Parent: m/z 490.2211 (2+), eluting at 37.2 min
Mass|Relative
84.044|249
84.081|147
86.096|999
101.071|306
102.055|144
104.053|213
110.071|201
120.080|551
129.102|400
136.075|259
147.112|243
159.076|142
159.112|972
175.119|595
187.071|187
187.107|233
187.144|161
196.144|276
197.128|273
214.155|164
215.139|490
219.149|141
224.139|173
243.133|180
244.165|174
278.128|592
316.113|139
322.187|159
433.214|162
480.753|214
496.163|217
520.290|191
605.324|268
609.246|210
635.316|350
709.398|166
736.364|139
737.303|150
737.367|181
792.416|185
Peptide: LEQLCDCR
Probability: 0.99
Modifications: none; Precursor error: +1.4 ppm; Explained intensity: 37%; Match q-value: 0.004; Termini: one end was not made by the enzyme; Residues the ladder does not order: L1-E2, C5-D6
Fragment assignments:
* 84.044 = imm(E-H2O)
* 86.096 = imm(L/I)
* 101.071 = imm(Q)
* 102.055 = imm(E)
* 175.119 = y1+
* 215.139 = a2+
* 243.133 = b2+
* 278.128 = y2+
* 496.163 = y4+
* 609.246 = y5+
* 737.303 = y6+

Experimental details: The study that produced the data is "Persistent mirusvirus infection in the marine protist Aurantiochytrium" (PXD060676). Conditions of this sample: organism: Aurantiochytrium limacinum; strain: ATCC MYA-1381. The protease here was trypsin. Note that the data were acquired on Orbitrap Fusion Lumos with HCD fragmentation.